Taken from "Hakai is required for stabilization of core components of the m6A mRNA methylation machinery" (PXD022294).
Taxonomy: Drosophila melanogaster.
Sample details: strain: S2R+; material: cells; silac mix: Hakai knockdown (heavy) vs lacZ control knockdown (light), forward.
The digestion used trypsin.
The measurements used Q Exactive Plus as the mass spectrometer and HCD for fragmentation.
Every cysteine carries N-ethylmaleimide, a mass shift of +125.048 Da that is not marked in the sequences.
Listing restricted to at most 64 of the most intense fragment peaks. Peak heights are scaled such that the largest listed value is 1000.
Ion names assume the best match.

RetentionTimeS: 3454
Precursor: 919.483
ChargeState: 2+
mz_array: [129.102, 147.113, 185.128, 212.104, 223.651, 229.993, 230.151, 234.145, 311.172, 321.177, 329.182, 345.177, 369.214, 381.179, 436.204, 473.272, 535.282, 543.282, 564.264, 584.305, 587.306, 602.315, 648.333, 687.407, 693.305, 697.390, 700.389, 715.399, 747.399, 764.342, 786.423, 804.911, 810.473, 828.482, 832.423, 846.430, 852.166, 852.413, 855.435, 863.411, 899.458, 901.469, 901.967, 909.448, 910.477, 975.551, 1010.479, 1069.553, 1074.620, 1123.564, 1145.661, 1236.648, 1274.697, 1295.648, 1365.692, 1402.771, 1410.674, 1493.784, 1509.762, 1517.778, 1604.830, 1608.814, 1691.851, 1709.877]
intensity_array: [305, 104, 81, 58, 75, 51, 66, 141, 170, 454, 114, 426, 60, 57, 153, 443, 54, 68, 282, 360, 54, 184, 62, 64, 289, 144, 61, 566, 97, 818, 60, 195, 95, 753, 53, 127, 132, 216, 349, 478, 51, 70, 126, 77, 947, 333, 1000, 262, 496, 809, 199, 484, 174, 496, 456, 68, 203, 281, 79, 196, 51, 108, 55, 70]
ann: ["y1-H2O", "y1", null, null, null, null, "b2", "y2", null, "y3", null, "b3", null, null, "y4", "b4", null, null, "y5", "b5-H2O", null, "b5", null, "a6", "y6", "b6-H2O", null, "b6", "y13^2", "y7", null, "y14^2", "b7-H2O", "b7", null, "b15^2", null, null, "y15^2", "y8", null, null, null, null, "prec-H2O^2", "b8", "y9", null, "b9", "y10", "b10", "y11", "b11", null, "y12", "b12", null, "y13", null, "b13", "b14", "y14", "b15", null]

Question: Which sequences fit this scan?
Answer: KTDKEIIFVAEQDSSK
Match confidence: 99%